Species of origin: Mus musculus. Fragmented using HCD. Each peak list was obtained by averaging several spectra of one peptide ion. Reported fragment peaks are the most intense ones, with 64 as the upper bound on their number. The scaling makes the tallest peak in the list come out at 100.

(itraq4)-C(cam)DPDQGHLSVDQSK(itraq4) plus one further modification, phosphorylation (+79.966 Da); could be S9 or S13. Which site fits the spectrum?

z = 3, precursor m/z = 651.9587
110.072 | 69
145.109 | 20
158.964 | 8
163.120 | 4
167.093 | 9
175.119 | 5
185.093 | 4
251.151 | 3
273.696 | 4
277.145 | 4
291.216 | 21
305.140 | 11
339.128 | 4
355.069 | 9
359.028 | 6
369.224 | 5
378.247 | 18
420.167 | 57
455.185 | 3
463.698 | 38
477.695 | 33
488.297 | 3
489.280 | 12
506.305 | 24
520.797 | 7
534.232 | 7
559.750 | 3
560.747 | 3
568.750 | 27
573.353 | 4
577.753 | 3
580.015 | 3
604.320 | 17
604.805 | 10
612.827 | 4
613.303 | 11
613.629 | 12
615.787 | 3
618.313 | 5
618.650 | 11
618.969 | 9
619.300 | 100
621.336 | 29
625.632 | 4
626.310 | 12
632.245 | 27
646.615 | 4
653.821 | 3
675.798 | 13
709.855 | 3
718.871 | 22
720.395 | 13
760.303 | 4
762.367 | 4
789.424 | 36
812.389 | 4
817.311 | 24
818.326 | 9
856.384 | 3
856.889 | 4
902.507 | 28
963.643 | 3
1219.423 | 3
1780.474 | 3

y(2)+ at 378.247, y(3)+ at 506.305 and y(4)+ at 621.336: consistent with S9, not with S13. The residue carrying it is S9: (itraq4)-C(cam)DPDQGHLS(ph)VDQSK(itraq4).

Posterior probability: 99%
Matched peaks: 291.216 y(1)+, 378.247 y(2)+, 506.305 y(3)+, 621.336 y(4)+, 720.395 y(5)+, 305.140 b(1)+, 420.167 b(2)+, 632.245 b(4)+, 760.303 b(5)+, 477.695 b(7)++, 534.232 b(8)++, 488.297 y(3)-H2O+, 489.280 y(3)-NH3+, 789.424 y(6)-H3PO4+, 902.507 y(7)-H3PO4+, 612.827 y(10)-H3PO4++, 718.871 y(12)-H3PO4++, 568.750 b(9)-H3PO4++, 675.798 b(11)-H3PO4++, 277.145 a(1)+, 619.300 precursor-H3PO4+++, 251.151 internal-HL, 110.072 imm(H), 145.109 tag ion